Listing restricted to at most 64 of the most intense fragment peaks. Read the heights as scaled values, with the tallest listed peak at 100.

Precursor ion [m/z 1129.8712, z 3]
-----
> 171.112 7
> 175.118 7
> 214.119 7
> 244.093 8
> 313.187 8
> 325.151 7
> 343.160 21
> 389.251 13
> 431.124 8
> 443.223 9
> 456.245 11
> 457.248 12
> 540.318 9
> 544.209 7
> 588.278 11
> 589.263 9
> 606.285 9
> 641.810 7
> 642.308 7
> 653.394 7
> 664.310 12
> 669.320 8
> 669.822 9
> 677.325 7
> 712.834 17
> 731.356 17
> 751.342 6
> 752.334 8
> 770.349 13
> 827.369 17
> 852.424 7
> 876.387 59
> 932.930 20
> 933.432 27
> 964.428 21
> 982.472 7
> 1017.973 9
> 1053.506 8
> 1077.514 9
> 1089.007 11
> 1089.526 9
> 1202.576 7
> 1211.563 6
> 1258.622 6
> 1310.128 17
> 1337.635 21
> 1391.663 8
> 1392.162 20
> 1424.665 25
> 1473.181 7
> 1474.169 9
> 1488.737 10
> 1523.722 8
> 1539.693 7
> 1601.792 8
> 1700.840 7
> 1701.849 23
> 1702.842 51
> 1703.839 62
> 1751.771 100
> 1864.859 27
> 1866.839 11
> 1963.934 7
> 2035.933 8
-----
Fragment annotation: 175.118 [y1 +R], 389.251 [y3 +TL], 664.310 [y5 +C[Carbamidomethyl]D], 827.369 [y6 +Y], 964.428 [y7 +H], 1077.514 [y8 +L], 1337.635 [y10 +PY], 669.320 [y10++], 712.834 [y11++ +S], 1539.693 [y12 +D], 770.349 [y12++], 1751.771 [y14 +PD], 876.387 [y14++], 1864.859 [y15 +L], 932.930 [y15++], 982.472 [y16++ +V], 1017.973 [y17++ +A], 1053.506 [y18++ +A], 1089.007 [y19++ +A], 1202.576 [y22++ +GGI], 1310.128 [y24++ +SQ], 1391.663 [y25++ +Y], 1473.181 [y26++ +Y], 171.112 [b2 +GI], 443.223 [b5 +GNT], 606.285 [b6 +Y], 1211.563 [b12], 1424.665 [b15 +AAA], 1523.722 [b16 +V], 1963.934 [b20], 325.151 [b4-NH3], 588.278 [b6-H2O], 589.263 [b6-NH3], 751.342 [b7-H2O], 752.334 [b7-NH3], 214.119 [internal AAA], 313.187 [internal GIAA], 669.822 [y10++ isotope], 933.432 [y15++ isotope], 1392.162 [y25++ isotope]
Best hit: GIGNTYYSQGGIAAAVLPDDSPYLHYC[Carbamidomethyl]DTLR
Est. probability: 99%
Modified residues: carbamidomethylation on C27 | Formula: C150H223N39O49S | Monoisotopic mass: 3386.5878 Da | Explained intensity: 65% | Cleavages seen: 20 of 30 | From protein: L-aspartate oxidase (nadB, O66973) | Protein positions: 48-78 | Precursor neutral mass: 3386.592 Da | Residues the ladder does not order: G1-I2, G3-T5, S8-Q9, G10-I12, P18-D19, P22-Y23, C27-D28, T29-L30

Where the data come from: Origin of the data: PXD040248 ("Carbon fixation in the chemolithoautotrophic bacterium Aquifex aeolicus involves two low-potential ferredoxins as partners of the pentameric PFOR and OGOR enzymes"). Organism: Aquifex aeolicus. Digest: trypsin. Fragment spectra were generated by HCD and measured on Q Exactive.